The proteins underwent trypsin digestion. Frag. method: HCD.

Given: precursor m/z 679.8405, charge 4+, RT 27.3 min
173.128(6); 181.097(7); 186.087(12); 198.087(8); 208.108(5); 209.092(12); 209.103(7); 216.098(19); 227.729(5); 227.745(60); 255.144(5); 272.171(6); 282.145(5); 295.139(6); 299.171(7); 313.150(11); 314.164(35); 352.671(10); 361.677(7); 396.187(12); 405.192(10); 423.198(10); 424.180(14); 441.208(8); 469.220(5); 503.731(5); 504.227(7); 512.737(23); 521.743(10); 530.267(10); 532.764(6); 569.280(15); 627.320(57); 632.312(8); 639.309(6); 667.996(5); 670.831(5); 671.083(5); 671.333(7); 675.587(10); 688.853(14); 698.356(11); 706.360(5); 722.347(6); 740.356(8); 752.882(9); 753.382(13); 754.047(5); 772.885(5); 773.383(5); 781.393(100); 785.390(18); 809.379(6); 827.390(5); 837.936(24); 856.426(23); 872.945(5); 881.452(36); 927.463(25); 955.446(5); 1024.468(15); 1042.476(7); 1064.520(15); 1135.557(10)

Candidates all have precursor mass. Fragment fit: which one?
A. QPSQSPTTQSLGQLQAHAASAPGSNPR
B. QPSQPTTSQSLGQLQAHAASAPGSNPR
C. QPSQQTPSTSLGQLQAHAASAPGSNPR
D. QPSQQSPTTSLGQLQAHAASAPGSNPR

Pick B, QPSQPTTSQSLGQLQAHAASAPGSNPR. Matched b and y ions per candidate: 22 for A, 24 for B, 21 for C and 21 for D.

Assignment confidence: confident
Assigned peaks: {"186.09": "int(GQ)", "198.09": "int(SQ-H2O)", "208.11": "b2-H2O", "209.09": "b2-NH3", "209.10": "int(AH)", "216.10": "int(SQ)", "255.14": "y2-NH3", "272.17": "y2", "295.14": "b3-H2O", "299.17": "int(LGQ)", "313.15": "b3", "314.16": "y6(2+)", "423.20": "b4-H2O", "424.18": "b4-NH3", "441.21": "b4", "530.27": "y5", "532.76": "y11(2+)", "627.32": "y6", "632.31": "y13(2+)", "639.31": "b6", "675.59": "precursor-NH3(4+)", "688.85": "y14(2+)", "698.36": "y7", "722.35": "b7-H2O", "740.36": "b7", "752.88": "y15(2+)", "753.38": "y15(2+) isotope", "772.89": "y16-NH3(2+)", "773.38": "y16-NH3(2+) isotope", "781.39": "y16(2+)", "785.39": "y8", "809.38": "b8-H2O", "827.39": "b8", "837.94": "y17(2+)", "856.43": "y9", "872.95": "y18-NH3(2+)", "881.45": "y18(2+)", "927.46": "y10", "955.45": "b9", "1024.47": "b10-H2O", "1042.48": "b10", "1064.52": "y11", "1135.56": "y12"}